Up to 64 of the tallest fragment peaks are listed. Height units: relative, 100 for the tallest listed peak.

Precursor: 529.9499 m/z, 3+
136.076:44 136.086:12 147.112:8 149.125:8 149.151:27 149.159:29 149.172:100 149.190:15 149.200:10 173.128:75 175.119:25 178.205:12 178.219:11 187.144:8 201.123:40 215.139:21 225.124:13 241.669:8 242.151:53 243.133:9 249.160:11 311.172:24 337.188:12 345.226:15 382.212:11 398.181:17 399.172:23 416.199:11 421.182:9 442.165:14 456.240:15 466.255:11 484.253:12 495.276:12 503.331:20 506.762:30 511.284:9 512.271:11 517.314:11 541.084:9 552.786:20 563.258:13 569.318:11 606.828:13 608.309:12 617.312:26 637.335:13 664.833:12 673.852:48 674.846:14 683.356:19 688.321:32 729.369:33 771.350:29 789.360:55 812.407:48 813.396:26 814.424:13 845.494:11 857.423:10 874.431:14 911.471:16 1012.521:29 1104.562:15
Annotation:
147.112  y1 +K
503.331  y4 +LSR
845.494  y8
495.276  y10++ +GS
1104.562  y11 +D
552.786  y11++
617.312  y12++ +E
673.852  y13++ +I
242.151  b2 +IQ
608.309  y12-H2O++
664.833  y13-H2O++
729.369  y14-NH3++
225.124  b2-NH3
Call: IQIEDGSGDAVLSRK
P(correct): 99%
Other possibilities: none
PTMs: none
Chemical formula: C66H114N20O25
Calculated monoisotopic mass: 1586.8264 Da
Matched intensity: 21%
Backbone bonds with an ion: 7 of 14
Measured neutral mass: 1586.828 Da

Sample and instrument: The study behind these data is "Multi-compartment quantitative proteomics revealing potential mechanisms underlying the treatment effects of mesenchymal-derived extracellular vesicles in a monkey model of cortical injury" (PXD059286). Sample source (organism): Macaca mulatta. Sample details: material: depleted plasma; health: cortical injury of primary motor cortex; time: 14 days after injury (before second infusion). Digested with trypsin. Recorded with HCD fragmentation (instrument: Orbitrap Fusion Lumos).